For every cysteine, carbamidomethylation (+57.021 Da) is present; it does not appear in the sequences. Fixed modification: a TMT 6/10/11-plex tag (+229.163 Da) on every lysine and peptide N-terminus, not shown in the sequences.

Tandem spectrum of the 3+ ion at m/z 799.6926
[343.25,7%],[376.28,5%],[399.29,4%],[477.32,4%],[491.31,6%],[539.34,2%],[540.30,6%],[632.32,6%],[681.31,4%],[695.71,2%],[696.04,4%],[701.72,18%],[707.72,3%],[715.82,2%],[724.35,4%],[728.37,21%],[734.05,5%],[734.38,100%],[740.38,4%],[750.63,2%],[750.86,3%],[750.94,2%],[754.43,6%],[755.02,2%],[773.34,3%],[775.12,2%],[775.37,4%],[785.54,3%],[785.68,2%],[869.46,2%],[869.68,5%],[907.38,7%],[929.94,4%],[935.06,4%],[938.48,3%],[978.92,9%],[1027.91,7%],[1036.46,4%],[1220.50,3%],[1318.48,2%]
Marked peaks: 978.92 is y12-H3PO4++; 1027.91 is y12++; 343.25 is b1+; 754.43 is y4+; 632.32 is b7-H3PO4++; 491.31 is b5-H3PO4++; 540.30 is b5++; 376.28 is y1+; 1036.46 is y6+; 399.29 is b3++; 681.31 is b7++; 773.34 is b9-H3PO4++; 1220.50 is y8-H3PO4+; 938.48 is y6-H3PO4+; 539.34 is y2+; 869.46 is y5+; 1318.48 is y8+; 715.82 is b8-H3PO4++
ID: LPKS[Phospho]DS[Phospho]DS[Phospho]DTNYK (almost certain)
Calculated monoisotopic mass: 2396.0560 Da
Error: +0.0 ppm
Bonds covered: 8 of 12
Protein's organism: Plasmodium falciparum
Measured neutral mass: 2396.056 Da

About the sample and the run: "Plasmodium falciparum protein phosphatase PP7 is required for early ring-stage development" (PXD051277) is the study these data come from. Species: Plasmodium falciparum 3D7. Sample conditions: strain: 3D7 DiCre PP7-HA:loxP; material: schizonts (saponin-lysed parasite pellet); medium: RPMI 1640 with Albumax II in human erythrocytes; extract: SMOAC phosphopeptide enrichment, basic reversed-phase fractionation; tmt channels: vehicle (DMSO) vs rapamycin-induced PP7 disruption, 5 each; fraction: fraction 4. Digestion: trypsin. The fragmentation method was CID, and the measurements were made on Orbitrap Eclipse.